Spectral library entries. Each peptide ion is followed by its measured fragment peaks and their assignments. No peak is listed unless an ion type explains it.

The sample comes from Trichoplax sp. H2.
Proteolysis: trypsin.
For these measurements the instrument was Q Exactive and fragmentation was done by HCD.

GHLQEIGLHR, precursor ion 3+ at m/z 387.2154
86.097; 100 imm. L/I
175.119; 19 y1
482.282; 13 y4
195.088; 10 b2
84.045; 10 imm. E-H2O
110.072; 9 imm. H
102.055; 9 imm. E
308.170; 7 b3
312.178; 5 y2
242.149; 4 int(LQ)
436.230; 4 b4
156.592; 3 y2 2+
565.271; 3 b5
158.093; 2 y1-NH3
241.645; 2 y4 2+
167.093; 2 a2
101.071; 2 imm. Q
How sure: 99%

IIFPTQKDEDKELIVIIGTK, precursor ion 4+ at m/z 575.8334
199.180; 100 a2
227.175; 40 b2
643.029; 29 y17 3+
964.539; 25 y17 2+ isotope
418.267; 23 y4
531.353; 23 y5
305.182; 22 y3
630.420; 22 y6
964.043; 12 y17 2+
215.139; 12 int(EL-CO)
985.633; 11 y9
856.592; 9 y8
743.500; 8 y7
213.159; 8 int(IV)
915.513; 8 y16 2+
185.164; 7 int(IV-CO)
243.135; 6 int(EL)
201.124; 6 y4-NH3 2+
How sure: 99%

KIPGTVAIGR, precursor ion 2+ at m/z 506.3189
86.097; 100 imm. L/I
770.448; 97 y8
385.728; 65 y8 2+
84.081; 58 imm. K-NH3
70.066; 55 imm. P
72.081; 40 imm. V
416.260; 23 y4
376.724; 21 y8-H2O 2+
242.186; 18 b2
175.118; 17 y1
673.394; 10 y7
129.112; 8 imm. R
616.382; 6 y6
155.081; 5 int(PG)
How sure: 99%

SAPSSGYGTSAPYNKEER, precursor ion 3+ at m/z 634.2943
823.374; 100 y15 2+
779.860; 91 y14 2+
581.604; 85 y16 3+
935.463; 85 y7
468.233; 68 y7 2+
131.082; 67 a2
136.075; 55 imm. Y
185.092; 46 int(PS)
175.119; 46 y1
871.902; 45 y16 2+
157.097; 41 int(PS-CO)
304.162; 20 y2
626.301; 17 y11 2+
159.076; 16 b2
375.168; 13 int(PYN)
736.347; 13 y13 2+
561.303; 13 y4
1251.596; 12 y11
838.407; 11 y6
547.266; 10 y9 2+
How sure: 99%